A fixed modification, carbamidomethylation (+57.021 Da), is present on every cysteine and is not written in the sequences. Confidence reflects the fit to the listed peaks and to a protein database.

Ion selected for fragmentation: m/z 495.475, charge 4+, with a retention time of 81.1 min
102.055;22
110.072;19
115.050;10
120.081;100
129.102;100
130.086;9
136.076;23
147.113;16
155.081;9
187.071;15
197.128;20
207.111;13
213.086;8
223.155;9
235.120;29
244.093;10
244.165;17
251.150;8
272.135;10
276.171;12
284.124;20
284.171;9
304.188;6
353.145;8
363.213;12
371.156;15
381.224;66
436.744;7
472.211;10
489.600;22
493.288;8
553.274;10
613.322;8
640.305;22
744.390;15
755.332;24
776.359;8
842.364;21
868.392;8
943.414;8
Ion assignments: y1 +K = 147.113, y2 +H = 284.171, y3 +P = 381.224, y5 +GD = 553.274, y6 +S = 640.305, y7 +N(deam) = 755.332, y8 +S = 842.364, y9 +T = 943.414, y9(2+) = 472.211, b2 +FK = 276.171, y1-H2O = 129.102, y1-NH3 = 130.086, y3-H2O = 363.213, b4-NH3(2+) = 207.111, b7-NH3 = 776.359, internal GG = 115.050, internal PG = 155.081, internal GE = 187.071, internal DP = 213.086, internal PH = 235.120, internal GGE = 244.093, internal PGE = 284.124, internal PGES = 371.156, E immonium = 102.055, H immonium = 110.072, F immonium = 120.081
Best match: FKPGESFGGETSN(deam)SGDPHK
Reliability: secure, 99%
PTMs: deamidation on N13 | Chemical formula: C85H123N23O32 | Theoretical neutral mass: 1977.8704 Da | Share of listed intensity explained: 78% | Protein: A-kinase anchor protein 3 (AKAP3, O75969) | Taxon: Homo sapiens | Neutral mass: 1977.871 Da | Stretches of unproven order: F1-K2, P3-E10, G15-D16

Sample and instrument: The sample originates from Homo sapiens. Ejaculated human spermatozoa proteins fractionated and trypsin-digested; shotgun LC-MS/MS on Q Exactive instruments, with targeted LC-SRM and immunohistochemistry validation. Sample details: material: ejaculated spermatozoa. For digestion, trypsin was used. Peptides were fragmented with HCD.